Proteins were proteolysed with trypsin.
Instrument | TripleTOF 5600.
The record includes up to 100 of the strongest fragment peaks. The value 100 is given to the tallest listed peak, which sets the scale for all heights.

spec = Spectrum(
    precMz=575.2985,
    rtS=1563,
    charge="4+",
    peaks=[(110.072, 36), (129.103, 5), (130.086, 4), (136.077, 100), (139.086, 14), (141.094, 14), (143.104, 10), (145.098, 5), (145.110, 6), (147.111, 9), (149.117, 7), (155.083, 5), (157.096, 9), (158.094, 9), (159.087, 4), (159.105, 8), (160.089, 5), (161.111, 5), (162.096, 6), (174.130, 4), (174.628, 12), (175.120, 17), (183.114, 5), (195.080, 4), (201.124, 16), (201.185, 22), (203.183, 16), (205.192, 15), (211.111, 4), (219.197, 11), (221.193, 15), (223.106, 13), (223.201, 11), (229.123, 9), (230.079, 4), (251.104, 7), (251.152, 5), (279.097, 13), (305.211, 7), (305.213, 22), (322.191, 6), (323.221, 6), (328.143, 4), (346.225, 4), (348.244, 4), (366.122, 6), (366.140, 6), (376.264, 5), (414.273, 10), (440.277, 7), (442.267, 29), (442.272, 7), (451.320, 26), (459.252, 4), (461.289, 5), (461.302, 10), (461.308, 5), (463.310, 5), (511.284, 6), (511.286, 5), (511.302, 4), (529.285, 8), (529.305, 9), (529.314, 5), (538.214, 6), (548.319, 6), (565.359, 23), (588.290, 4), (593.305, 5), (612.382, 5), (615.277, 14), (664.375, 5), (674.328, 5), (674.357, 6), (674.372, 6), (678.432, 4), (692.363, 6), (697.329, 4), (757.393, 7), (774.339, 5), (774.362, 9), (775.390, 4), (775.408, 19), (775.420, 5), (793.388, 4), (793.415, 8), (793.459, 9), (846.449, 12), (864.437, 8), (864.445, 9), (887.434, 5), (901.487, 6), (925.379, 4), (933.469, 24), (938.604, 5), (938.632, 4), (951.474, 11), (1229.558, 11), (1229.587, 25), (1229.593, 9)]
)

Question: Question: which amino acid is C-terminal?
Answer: Lysine (K)

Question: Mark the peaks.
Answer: 110.072 (H immonium); 136.077 (Y immonium); 305.213 (cleaved tag); 414.273 (a1); 442.272 (b1); 451.320 (y1); 511.286 (b2-H2O); 529.305 (b2); 565.359 (y2); 664.375 (a3); 674.357 (y8^2); 692.363 (b3); 775.408 (b4-H2O); 793.415 (b4); 793.459 (y4); 846.449 (b5-H2O); 864.445 (b5); 933.469 (b6-H2O); 951.474 (b6); 1229.587 (b8)

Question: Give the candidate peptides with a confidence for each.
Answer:
- [+304.2054]-HSYTASYDIYDLNK[+304.2054]: 99%

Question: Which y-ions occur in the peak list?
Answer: y1, y2, y4 and y8.

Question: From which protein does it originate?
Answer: Dipeptidyl peptidase 4 (DPP4, Q9N2I7), residues 125 to 138.